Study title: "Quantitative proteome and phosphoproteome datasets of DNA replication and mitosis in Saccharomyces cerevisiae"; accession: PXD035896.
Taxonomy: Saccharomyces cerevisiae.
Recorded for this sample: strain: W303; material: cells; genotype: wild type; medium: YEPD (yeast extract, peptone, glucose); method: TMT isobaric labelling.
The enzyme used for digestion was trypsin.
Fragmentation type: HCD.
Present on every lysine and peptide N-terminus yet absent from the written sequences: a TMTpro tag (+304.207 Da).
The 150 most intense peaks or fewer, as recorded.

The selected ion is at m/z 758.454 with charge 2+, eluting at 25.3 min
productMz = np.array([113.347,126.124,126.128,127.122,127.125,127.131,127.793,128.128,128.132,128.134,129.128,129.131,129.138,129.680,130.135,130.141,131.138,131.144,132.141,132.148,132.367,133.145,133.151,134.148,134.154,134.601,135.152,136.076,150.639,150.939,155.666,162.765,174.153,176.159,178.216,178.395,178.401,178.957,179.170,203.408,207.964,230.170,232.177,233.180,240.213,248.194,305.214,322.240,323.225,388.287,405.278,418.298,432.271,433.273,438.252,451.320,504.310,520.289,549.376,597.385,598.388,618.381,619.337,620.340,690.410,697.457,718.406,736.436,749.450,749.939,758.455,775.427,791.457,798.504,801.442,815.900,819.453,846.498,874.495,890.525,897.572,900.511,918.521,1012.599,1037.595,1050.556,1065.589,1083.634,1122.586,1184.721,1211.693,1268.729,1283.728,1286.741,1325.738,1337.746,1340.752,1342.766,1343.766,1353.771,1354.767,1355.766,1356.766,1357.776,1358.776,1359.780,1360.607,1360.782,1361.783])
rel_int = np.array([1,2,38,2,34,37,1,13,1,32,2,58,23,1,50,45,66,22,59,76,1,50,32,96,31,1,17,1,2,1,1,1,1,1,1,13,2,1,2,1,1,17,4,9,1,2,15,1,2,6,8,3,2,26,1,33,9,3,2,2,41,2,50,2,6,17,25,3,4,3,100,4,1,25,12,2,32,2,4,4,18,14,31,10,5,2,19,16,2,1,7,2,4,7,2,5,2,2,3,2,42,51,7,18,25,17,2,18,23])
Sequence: QADVTVFK, 0.99
Chemical formula: C57[13C]14H116N12[15N]4O19; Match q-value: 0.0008; Protein match: Elongation factor 1-beta (EFB1, P32471); Location: 32-39; Organism: Saccharomyces cerevisiae; Neutral mass: 1514.893 Da; Termini: one end was not made by the enzyme; Residues whose order the peaks leave open: none
Peak assignments:
ion	m/z
reporter	126.124
reporter	126.128
reporter	127.122
reporter	127.125
reporter	127.131
reporter	128.128
reporter	128.132
reporter	128.134
reporter	129.128
reporter	129.131
reporter	129.138
reporter	130.135
reporter	130.141
reporter	131.138
reporter	131.144
reporter	132.141
reporter	132.148
reporter	133.145
reporter	133.151
reporter	134.148
reporter	134.154
reporter	135.152
cleaved tag	305.214
a1	405.278
b1	433.273
y1	451.320
b2	504.310
y2	598.388
b3	619.337
b3 iso1	620.340
a4	690.410
y3	697.457
b4	718.406
precursor-H2O^2+	749.450
precursor-NH3^2+	749.939
precursor^2+	758.455
a5	791.457
y4	798.504
b5-H2O	801.442
b5	819.453
a6	890.525
y5	897.572
b6-H2O	900.511
b6	918.521
y6	1012.599
a7	1037.595
b7	1065.589
y7	1083.634